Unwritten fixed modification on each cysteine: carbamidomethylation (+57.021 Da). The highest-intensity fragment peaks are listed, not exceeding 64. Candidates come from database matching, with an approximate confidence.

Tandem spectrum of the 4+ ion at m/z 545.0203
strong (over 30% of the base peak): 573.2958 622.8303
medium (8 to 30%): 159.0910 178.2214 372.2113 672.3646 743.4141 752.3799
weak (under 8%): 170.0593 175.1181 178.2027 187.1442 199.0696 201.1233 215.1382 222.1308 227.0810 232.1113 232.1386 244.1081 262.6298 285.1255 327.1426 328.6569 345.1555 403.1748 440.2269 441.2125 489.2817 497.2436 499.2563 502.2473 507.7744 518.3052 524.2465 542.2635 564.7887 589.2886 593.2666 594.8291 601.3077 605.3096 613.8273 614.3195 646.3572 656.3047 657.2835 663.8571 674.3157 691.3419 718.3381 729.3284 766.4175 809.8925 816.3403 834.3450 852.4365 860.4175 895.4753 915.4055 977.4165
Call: WGTLTDCVVMRDPQTK[GG]R
Probability correct: 99%
Close rivals: none
Mass error: +0.2 ppm
Share of listed intensity explained: 78%
Bond coverage: 13 of 16
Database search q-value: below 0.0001
From protein: Heterogeneous nuclear ribonucleoprotein A3 (HNRNPA3, P51991)
Location: 58-74
Species: Homo sapiens
Observed mass: 2176.052 Da
Explained peaks: 159.0910 is imm W; 175.1181 is y1; 187.1442 is int TL-CO; 215.1382 is int TL; 244.1081 is b2; 327.1426 is b3-H2O; 345.1555 is b3; 372.2113 is y5++; 403.1748 is int MRD; 440.2269 is b4-H2O; 497.2436 is int RDPQ; 502.2473 is int VMRD; 507.7744 is y7++; 518.3052 is y3; 573.2958 is y8++; 613.8273 is y9-H2O++; 614.3195 is y9-NH3++; 622.8303 is y9++; 646.3572 is y4; 656.3047 is b6-H2O; 663.8571 is y10-NH3++; 672.3646 is y10++; 674.3157 is b6; 743.4141 is y5; 752.3799 is y11++; 809.8925 is y12++; 816.3403 is b7-H2O; 834.3450 is b7; 860.4175 is y13++; 915.4055 is b8-H2O

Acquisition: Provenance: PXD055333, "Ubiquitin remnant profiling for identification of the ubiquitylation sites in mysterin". Organism(s): Homo sapiens. Experimental condition: strain: HEK293T; material: cells; genotype: mysterin wild type overexpression; extract: K-ε-GG ubiquitin remnant peptide enrichment. The protease used was trypsin. Instrument and fragmentation method: Orbitrap Fusion Lumos, HCD.